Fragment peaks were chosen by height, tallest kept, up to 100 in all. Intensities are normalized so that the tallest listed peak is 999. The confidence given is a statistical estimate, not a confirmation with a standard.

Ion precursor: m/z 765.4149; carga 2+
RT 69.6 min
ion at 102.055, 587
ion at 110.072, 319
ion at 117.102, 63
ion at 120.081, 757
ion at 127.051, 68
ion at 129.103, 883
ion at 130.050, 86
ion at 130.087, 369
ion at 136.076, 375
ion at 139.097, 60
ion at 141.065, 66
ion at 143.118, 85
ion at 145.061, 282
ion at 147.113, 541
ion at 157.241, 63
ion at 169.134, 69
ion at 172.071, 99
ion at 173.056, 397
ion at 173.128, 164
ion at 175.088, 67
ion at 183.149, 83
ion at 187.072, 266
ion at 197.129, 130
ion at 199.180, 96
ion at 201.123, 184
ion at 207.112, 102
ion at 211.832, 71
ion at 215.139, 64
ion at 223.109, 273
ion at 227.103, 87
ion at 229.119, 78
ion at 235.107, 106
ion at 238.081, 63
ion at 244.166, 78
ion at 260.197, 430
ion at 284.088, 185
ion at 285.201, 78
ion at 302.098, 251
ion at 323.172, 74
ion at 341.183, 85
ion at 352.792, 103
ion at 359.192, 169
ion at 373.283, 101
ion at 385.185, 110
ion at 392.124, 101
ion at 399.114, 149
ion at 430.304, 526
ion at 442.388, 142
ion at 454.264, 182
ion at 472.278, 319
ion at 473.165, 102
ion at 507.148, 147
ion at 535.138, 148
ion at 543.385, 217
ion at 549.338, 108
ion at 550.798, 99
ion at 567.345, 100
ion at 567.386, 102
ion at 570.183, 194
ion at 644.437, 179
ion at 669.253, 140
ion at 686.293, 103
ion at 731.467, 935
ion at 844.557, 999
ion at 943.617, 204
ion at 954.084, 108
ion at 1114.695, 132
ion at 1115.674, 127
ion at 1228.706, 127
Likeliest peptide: DGENGNVLSTLGLIK - 0.99
Mods: none; Formula: C65H112N18O24; Precursor mass error: +3.6 ppm; Matched intensity: 63%; Bonds covered: 13 of 14
Interpreted peaks:
- 102.055: immonium E
- 129.103: y1-H2O
- 130.087: y1-NH3
- 145.061: a2
- 147.113: y1
- 172.071: internal NG
- 173.056: b2
- 173.128: internal LS-CO
- 187.072: internal GE
- 197.129: internal TL-H2O
- 201.123: internal LS
- 215.139: internal TL
- 260.197: y2
- 284.088: b3-H2O
- 302.098: b3
- 359.192: internal STLG
- 373.283: y3
- 385.185: internal NGNV
- 399.114: b4-NH3
- 430.304: y4
- 473.165: b5
- 543.385: y5
- 549.338: y11-NH3²⁺
- 570.183: b6-NH3
- 644.437: y6
- 669.253: b7-NH3
- 731.467: y7
- 844.557: y8
- 943.617: y9
- 1114.695: y11

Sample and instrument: Recorded for this sample: material: cell pellet. Digestion was done with trypsin. For these measurements the instrument was Q Exactive.